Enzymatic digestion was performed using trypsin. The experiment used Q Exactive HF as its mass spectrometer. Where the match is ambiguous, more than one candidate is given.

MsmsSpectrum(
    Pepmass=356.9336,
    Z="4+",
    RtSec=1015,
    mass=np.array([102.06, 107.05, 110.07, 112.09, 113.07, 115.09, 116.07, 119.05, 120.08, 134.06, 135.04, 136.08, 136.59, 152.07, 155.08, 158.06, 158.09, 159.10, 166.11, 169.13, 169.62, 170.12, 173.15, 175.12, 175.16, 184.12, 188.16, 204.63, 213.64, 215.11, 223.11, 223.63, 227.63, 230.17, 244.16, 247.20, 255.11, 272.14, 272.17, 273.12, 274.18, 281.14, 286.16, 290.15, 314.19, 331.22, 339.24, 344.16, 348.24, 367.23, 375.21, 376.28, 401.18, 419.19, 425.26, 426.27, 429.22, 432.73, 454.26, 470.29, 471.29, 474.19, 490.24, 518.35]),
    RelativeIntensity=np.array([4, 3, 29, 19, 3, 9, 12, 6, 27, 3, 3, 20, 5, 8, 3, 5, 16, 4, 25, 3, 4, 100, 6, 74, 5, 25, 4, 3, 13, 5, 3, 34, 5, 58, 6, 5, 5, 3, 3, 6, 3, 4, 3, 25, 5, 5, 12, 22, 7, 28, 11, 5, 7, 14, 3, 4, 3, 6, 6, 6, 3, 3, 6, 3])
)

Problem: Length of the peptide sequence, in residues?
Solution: A total of 9 residues.

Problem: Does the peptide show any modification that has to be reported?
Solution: Yes, the peptide is modified: a TMT 6/10/11-plex tag on the N-terminus.

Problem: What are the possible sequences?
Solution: [TMT6plex]-TRFDDDDRR
Chance of being right: 99%

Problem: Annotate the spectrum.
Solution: y1 = 175.12 | tag ion = 230.17 | y3++ = 223.63 | immonium F = 120.08 | y2++ = 166.11 | immonium R-NH3 = 112.09 | y1-NH3 = 158.09 | b4++ = 375.21 | b5++ = 432.73 | b2++ = 244.16 | b2-NH3 = 470.29 | b6++ = 490.24 | y2-NH3 = 314.19 | b1 = 331.22 | y3-NH3++ = 215.11 | y4++ = 281.14 | y4-H2O++ = 272.14 | y3-NH3 = 429.22

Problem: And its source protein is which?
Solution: Lupus La protein homolog (Ssb, P32067), residues 377 to 385.

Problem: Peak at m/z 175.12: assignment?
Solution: Peak at m/z 175.12, assigned y1: the last residue (R), charge 1+.